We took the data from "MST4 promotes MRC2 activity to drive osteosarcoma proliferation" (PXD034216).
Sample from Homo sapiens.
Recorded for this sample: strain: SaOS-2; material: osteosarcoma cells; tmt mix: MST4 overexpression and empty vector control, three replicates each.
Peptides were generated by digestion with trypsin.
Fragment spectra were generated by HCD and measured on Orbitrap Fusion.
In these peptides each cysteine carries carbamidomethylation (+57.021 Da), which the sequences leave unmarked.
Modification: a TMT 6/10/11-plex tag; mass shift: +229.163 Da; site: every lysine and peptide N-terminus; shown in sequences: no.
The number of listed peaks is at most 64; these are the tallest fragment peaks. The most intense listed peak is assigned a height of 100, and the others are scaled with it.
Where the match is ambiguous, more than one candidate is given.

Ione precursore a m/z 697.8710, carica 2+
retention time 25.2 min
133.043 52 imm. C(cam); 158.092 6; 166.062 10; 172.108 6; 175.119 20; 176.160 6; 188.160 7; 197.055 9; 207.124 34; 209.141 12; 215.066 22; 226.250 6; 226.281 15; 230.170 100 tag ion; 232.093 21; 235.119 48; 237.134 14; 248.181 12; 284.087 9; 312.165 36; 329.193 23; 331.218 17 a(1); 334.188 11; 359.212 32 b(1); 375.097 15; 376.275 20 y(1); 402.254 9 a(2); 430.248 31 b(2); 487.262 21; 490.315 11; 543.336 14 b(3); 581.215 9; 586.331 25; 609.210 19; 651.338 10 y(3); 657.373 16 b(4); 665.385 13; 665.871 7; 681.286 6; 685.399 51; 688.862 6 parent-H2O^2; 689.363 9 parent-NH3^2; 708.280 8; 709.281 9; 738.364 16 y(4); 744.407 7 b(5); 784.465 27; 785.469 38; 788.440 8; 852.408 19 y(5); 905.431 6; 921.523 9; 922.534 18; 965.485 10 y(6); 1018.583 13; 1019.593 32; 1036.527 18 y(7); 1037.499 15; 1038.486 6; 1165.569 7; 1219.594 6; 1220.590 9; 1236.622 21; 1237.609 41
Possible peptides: {"EALNSCN[Deamidated]K": "very strong"}
PTMs: deamidation on N7
Molecular formula: C52[13C]8H101N13[15N]2O20S
Monoisotopic mass: 1393.7277 Da
Explained intensity: 33%
Bond coverage: 6 of 7
Source protein: Nucleolin (NCL, P19338)
Species: Homo sapiens
Precursor neutral mass: 1393.727 Da
Residues whose order the peaks leave open: C6-N7